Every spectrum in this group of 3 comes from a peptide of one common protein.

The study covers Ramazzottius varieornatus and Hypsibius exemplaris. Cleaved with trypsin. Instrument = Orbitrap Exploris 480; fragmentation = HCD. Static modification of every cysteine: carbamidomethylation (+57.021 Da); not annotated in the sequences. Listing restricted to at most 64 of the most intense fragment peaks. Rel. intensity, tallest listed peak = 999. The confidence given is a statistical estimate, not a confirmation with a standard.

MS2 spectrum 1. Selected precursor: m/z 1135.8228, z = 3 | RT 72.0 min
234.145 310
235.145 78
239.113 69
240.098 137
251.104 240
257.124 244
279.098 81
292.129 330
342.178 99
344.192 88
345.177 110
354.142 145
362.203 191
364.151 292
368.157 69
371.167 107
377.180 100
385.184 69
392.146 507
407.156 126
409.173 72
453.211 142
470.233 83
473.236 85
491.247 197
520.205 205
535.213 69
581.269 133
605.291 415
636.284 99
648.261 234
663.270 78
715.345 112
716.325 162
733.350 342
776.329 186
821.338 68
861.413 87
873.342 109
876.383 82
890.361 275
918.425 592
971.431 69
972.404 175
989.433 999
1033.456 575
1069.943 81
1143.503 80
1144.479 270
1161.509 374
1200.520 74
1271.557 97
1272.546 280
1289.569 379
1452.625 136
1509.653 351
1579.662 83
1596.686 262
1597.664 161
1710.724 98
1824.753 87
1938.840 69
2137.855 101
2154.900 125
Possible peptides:
#1 (ac)-ADYQQQNVYVSENNNSGYQQDGQQNEQSK (99%)
Fragment annotation: 234.145 is y2 +SK | 362.203 is y3 +Q | 491.247 is y4 +E | 605.291 is y5 +N | 733.350 is y6 +Q | 861.413 is y7 +Q | 918.425 is y8 +G | 1033.456 is y9 +D | 1161.509 is y10 +Q | 581.269 is y10^2 | 1289.569 is y11 +Q | 1452.625 is y12 +Y | 1509.653 is y13 +G | 1596.686 is y14 +S | 1710.724 is y15 +N | 1824.753 is y16 +N | 1938.840 is y17 +N | 2154.900 is y19 +SE | 392.146 is b3 +(ac)-ADY | 520.205 is b4 +Q | 648.261 is b5 +Q | 776.329 is b6 +Q | 890.361 is b7 +N | 989.433 is b8 +V | 344.192 is y3-H2O | 345.177 is y3-NH3 | 473.236 is y4-H2O | 715.345 is y6-H2O | 716.325 is y6-NH3 | 1143.503 is y10-H2O | 1144.479 is y10-NH3 | 1271.557 is y11-H2O | 1272.546 is y11-NH3 | 636.284 is y11-H2O^2 | 1579.662 is y14-NH3 | 2137.855 is y19-NH3 | 1200.520 is y21-NH3^2 | 873.342 is b7-NH3 | 971.431 is b8-H2O | 972.404 is b8-NH3 | 364.151 is a3 | 251.104 is internal DY-CO | 257.124 is internal QQ | 279.098 is internal DY | 292.129 is internal YQ | 342.178 is internal QNV | 371.167 is internal QQN | 377.180 is internal NVY | 385.184 is internal QQQ | 407.156 is internal DYQ | 470.233 is internal QQNV | 535.213 is internal DYQQ

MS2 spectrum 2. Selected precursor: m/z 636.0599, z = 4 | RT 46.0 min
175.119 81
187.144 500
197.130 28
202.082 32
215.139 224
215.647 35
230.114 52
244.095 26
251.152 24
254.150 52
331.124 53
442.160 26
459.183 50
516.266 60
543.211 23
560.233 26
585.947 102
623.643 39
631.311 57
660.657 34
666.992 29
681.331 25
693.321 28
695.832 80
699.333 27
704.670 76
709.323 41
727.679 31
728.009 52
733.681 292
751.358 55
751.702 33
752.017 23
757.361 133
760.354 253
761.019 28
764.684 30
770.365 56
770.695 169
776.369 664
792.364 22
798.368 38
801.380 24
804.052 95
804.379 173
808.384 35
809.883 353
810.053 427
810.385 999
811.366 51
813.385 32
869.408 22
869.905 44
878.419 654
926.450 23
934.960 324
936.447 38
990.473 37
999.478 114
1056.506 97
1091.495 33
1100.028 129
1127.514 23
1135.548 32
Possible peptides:
#1 ITGASNELHVEETEQQSEEVRR (99%)
Fragment annotation: 175.119 is y1 +R | 215.647 is y3^2 +VR | 516.266 is y8^2 | 631.311 is y10^2 +TE | 695.832 is y11^2 +E | 760.354 is y12^2 +E | 809.883 is y13^2 +V | 878.419 is y14^2 +H | 585.947 is y14^3 | 934.960 is y15^2 +L | 623.643 is y15^3 | 999.478 is y16^2 +E | 1056.506 is y17^2 +N | 704.670 is y17^3 | 1100.028 is y18^2 +S | 733.681 is y18^3 | 757.361 is y19^3 +A | 776.369 is y20^3 +G | 810.053 is y21^3 +T | 215.139 is b2 +IT | 801.380 is y13-NH3^2 | 869.408 is y14-H2O^2 | 869.905 is y14-NH3^2 | 926.450 is y15-NH3^2 | 990.473 is y16-H2O^2 | 1091.495 is y18-NH3^2 | 197.130 is b2-H2O | 254.150 is b3-H2O | 811.366 is b15-NH3^2 | 187.144 is a2 | 202.082 is internal SN | 230.114 is internal TGA | 244.095 is internal NE | 251.152 is internal LH | 331.124 is internal SNE | 810.385 is y21^3 M+1

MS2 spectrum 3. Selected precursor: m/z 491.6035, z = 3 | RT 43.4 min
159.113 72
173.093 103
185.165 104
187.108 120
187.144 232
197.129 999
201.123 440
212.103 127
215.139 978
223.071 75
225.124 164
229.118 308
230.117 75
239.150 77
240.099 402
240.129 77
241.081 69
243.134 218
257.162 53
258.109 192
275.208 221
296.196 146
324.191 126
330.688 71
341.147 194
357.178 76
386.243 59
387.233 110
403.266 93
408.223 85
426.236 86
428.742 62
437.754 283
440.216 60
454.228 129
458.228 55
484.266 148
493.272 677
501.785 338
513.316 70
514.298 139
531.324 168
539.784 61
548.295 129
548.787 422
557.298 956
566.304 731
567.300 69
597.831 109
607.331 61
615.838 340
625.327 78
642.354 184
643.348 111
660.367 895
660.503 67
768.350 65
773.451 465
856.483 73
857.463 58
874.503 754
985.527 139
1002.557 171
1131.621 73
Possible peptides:
#1 ELVEQTIEQQKK (99%)
Fragment annotation: 275.208 is y2 +KK | 403.266 is y3 +Q | 531.324 is y4 +Q | 660.367 is y5 +E | 330.688 is y5^2 | 773.451 is y6 +I | 387.233 is y6^2 | 874.503 is y7 +T | 437.754 is y7^2 | 1002.557 is y8 +Q | 501.785 is y8^2 | 566.304 is y9^2 +E | 615.838 is y10^2 +V | 243.134 is b2 +EL | 386.243 is y3-NH3 | 513.316 is y4-H2O | 514.298 is y4-NH3 | 642.354 is y5-H2O | 856.483 is y7-H2O | 985.527 is y8-NH3 | 493.272 is y8-NH3^2 | 557.298 is y9-H2O^2 | 607.331 is y10-NH3^2 | 225.124 is b2-H2O | 324.191 is b3-H2O | 215.139 is a2 | 201.123 is internal VE-CO | 229.118 is internal VE | 240.099 is internal EQ-H2O | 257.162 is internal QK | 258.109 is internal EQ | 357.178 is internal VEQ | 458.228 is internal VEQT

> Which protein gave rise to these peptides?
CAHS16 (RvY_18645-1, A0A1D1W6J1, Ramazzottius varieornatus).

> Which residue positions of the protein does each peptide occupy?
ADYQQQNVYVSENNNSGYQQDGQQNEQSK (2-30), ITGASNELHVEETEQQSEEVRR (77-98), ELVEQTIEQQKK (153-164).

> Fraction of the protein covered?
A total of 63 of 228 residues (28%).